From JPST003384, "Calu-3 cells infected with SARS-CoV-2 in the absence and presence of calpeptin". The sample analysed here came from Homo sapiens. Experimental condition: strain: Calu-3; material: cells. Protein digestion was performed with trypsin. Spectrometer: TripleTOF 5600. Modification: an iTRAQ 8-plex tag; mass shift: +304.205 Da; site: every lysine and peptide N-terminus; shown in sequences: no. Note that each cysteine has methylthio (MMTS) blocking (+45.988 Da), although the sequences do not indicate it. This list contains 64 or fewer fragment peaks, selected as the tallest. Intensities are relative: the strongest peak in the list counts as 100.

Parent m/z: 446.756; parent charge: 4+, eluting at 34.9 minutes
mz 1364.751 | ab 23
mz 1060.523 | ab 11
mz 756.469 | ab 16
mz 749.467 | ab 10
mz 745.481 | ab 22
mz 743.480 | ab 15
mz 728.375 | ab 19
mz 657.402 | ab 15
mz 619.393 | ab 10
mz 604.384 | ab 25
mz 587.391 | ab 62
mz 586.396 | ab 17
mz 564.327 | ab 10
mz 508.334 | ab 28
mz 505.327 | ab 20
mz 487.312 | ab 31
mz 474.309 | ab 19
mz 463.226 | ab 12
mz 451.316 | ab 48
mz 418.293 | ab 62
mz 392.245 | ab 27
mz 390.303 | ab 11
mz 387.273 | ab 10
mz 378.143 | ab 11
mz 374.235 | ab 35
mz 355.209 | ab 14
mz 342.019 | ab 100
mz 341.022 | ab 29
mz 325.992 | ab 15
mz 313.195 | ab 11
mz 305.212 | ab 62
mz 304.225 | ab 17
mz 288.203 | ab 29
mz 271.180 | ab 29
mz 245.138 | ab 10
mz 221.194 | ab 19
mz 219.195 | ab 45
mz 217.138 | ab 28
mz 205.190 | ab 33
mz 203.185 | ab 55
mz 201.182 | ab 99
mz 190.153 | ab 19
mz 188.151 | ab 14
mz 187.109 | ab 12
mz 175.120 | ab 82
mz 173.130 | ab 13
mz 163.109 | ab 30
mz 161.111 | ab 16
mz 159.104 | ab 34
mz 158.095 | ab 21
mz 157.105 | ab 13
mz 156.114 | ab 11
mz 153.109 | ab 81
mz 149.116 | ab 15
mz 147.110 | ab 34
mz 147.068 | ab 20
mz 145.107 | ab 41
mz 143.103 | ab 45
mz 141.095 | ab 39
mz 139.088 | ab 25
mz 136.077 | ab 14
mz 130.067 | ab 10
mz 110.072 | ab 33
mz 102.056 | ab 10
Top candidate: SLQEEHVAVAQLR
Assignment confidence: very high
Formula: C70[13C]7H130N23[15N]O24; Calculated mass: 1782.9895 Da; Explained intensity: 21%; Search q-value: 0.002; From protein: Plectin (PLEC, Q15149); Measured neutral mass: 1782.995 Da
Fragment ions:
y1 175.120
y2 288.203
y6 657.402
y7 756.469
b1 392.245
b2 505.327
y1-NH3 158.095
y2-NH3 271.180
b2-H2O 487.312
immonium E 102.056
immonium H 110.072
whole tag 305.212